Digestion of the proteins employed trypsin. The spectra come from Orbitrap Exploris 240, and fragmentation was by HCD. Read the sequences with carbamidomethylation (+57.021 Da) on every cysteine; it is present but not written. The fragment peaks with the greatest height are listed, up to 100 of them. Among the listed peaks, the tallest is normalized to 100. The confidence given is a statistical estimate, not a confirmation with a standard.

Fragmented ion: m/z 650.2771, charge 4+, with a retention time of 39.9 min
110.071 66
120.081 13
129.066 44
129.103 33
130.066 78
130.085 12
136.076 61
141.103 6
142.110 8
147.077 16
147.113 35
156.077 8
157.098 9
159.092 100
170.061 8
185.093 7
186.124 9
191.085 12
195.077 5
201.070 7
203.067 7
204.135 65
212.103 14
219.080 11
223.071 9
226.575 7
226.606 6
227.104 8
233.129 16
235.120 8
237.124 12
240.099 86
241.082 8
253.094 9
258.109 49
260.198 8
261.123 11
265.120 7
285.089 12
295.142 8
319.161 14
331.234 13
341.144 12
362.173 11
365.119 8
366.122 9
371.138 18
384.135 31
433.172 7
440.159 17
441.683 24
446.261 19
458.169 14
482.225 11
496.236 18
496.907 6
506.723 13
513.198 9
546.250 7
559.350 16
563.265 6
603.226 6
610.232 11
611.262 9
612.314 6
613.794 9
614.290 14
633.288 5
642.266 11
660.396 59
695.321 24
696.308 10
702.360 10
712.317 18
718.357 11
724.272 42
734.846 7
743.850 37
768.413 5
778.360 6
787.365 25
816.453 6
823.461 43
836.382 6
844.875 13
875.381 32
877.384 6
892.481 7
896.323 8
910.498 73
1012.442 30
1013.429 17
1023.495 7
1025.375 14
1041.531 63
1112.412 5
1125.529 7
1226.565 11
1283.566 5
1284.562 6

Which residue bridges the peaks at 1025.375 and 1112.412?
Observed difference: 87.037. Matching residue: serine (S). Residue mass: 87.032.

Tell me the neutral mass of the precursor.
The m/z less the proton mass (1.00728), all multiplied by 4, is 2597.079 Da.

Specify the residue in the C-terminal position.
Lysine (K)

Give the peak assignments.
147.113 is y1+ +K; 204.135 is y2+ +G; 319.161 is y3+ +D; 482.225 is y4+ +Y; 611.262 is y5+ +E; 712.317 is y6+ +T; 875.381 is y7+ +Y; 1012.442 is y8+ +H; 506.723 is y8++; 1125.529 is y9+ +L; 563.265 is y9++; 1226.565 is y10+ +T; 613.794 is y10++; 695.321 is y11++ +Y; 743.850 is y12++ +P; 496.236 is y12+++; 787.365 is y13++ +S; 844.875 is y14++ +D; 384.135 is b3+ +MDH; 610.232 is b5+ +PE; 724.272 is b6+ +N; 1025.375 is b8+ +WD; 513.198 is b8++; 1112.412 is b9+ +S; 129.103 is y1-H2O+; 130.085 is y1-NH3+; 186.124 is y2-H2O+; 734.846 is y12-H2O++; 778.360 is y13-H2O++; 366.122 is b3-H2O+; 219.080 is a2+; 157.098 is internal SP-CO; 185.093 is internal SP; 203.067 is internal DS; 227.104 is internal PE; 233.129 is internal PY-CO; 235.120 is internal HP; 237.124 is internal YT-CO; 253.094 is internal DH; 261.123 is internal PY; 265.120 is internal YT; 341.144 is internal PEN; 362.173 is internal PYT; 612.314 is internal PYTLH; 110.071 is immonium H; 136.076 is immonium Y; 159.092 is immonium W

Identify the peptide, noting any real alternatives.
MDHPENWDSPYTLHYTEYDGK
Confidence: 0.99
Other possibilities: none
Likely interfering peptide: EQMSYTIDALK, 2+, precursor 649.82. Ions: 258.109 is b2+; 260.198 is y2+; 331.234 is y3+; 446.261 is y4+; 559.350 is y5+; 660.396 is y6+; 823.461 is y7+; 1041.531 is y9+